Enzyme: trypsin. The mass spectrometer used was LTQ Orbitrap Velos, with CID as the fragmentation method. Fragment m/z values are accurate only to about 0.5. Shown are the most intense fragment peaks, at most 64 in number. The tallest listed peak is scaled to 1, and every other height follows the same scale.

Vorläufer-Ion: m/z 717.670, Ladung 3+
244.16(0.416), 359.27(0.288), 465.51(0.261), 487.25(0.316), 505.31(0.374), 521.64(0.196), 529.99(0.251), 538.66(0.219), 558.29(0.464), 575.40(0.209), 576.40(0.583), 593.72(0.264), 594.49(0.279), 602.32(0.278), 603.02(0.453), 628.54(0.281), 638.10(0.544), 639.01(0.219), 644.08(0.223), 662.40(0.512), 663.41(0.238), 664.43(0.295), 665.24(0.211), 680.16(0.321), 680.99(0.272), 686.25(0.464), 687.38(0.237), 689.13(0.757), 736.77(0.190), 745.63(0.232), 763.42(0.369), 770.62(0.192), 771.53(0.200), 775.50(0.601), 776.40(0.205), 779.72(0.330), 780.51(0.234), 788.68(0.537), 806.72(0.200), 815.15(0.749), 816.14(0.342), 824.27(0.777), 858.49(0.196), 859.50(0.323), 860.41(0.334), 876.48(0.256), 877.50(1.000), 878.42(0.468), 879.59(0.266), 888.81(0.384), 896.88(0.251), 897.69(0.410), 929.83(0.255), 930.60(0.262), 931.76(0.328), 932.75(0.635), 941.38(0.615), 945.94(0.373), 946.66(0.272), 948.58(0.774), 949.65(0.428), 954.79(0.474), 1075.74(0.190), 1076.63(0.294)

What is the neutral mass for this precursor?
Neutral mass: 2149.988 Da; formula: (m/z − 1.00728) × 3.

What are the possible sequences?
AAQSFAQATAQQANTSESDPK
Chance of being right: 99%

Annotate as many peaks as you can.
y2	244.16
y3	359.27
b10-H2O++	465.51
b5	505.31
b11++ or y10++	538.66
y5	575.40
b6	576.40
b12++	602.32
y11++	603.02
b13++	638.10
y6	662.40
y6 isotope	663.41
y13++	689.13
b15++	745.63
y7	763.42
b8	775.50
b8 isotope	776.40
y15++	788.68
y16++	824.27
b9-H2O	858.49
b9-NH3 or y8-H2O	859.50
b9	876.48
y8	877.50
y8 isotope	878.42
y17++	897.69
y18++	941.38
y9	948.58
y9 isotope	949.65
b19++	954.79
b11	1075.74
y10	1076.63

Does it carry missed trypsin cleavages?
Zero.